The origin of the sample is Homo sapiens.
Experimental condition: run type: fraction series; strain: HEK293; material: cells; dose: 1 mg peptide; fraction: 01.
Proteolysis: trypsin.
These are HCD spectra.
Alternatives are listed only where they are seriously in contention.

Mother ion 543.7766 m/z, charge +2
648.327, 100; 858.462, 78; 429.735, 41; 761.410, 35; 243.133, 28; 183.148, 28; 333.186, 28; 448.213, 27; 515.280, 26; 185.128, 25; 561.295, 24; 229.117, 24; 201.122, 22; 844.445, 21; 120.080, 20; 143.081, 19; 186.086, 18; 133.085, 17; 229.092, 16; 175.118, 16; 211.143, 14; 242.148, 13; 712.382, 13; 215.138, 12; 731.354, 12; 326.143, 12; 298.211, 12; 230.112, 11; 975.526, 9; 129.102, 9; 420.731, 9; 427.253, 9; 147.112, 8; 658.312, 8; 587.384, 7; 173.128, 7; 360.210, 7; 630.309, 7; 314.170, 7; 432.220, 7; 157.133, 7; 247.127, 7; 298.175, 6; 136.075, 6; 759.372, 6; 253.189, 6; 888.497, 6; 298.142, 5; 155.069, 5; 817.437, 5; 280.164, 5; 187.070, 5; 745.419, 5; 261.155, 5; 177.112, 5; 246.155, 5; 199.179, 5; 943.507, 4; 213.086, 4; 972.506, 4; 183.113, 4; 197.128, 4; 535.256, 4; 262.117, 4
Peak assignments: [(648.33, "y6"), (858.46, "y8"), (429.74, "y8 2+"), (761.41, "y7"), (183.15, "int PL-CO"), (333.19, "y3"), (448.21, "y4"), (561.30, "y5"), (229.12, "int LD"), (201.12, "int LS"), (229.09, "b2"), (175.12, "y1"), (211.14, "int PL"), (326.14, "b3"), (420.73, "y8-H2O 2+"), (173.13, "int LS-CO"), (298.18, "int PLS"), (280.16, "int PLS-H2O"), (246.16, "y2"), (972.51, "y9"), (183.11, "int LS-H2O")]
Match: [Carbamyl]-ANPLSLDSAR
Probability correct: 99%
Molecular formula: C44H75N15O17
Precursor error: -7.3 ppm
Intensity explained: 54%
Bonds covered: 9 of 9
Organism: Homo sapiens
Order not shown by the fragments: none